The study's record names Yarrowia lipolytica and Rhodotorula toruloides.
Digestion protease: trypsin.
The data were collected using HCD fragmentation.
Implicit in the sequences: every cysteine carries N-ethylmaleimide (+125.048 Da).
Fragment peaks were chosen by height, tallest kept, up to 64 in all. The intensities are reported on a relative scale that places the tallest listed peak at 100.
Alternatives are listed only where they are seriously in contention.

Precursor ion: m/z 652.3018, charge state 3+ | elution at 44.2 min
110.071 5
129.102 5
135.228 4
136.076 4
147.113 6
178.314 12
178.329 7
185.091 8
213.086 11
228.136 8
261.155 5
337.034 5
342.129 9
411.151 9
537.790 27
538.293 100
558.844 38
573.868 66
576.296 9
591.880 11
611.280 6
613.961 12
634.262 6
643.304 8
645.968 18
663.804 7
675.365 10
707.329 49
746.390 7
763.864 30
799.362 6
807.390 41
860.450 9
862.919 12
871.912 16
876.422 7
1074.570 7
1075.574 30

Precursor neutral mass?
In daltons, 1953.884, from (m/z − 1.00728) × 3.

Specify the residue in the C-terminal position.
It is arginine (R).

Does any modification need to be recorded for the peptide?
No reportable modification.

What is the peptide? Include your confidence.
DPESLSAEEHNAVAAQMR - 99%

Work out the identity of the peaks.
110.071 [imm(H)] | 185.091 [a2] | 213.086 [b2] | 342.129 [b3] | 411.151 [b4-H2O] | 576.296 [y5] | 613.961 [y17+++] | 663.804 [y12++] | 675.365 [y6] | 707.329 [y13++] | 746.390 [y7] | 763.864 [y14++] | 807.390 [y15++] | 860.450 [y8] | 862.919 [y16-H2O++] | 871.912 [y16++]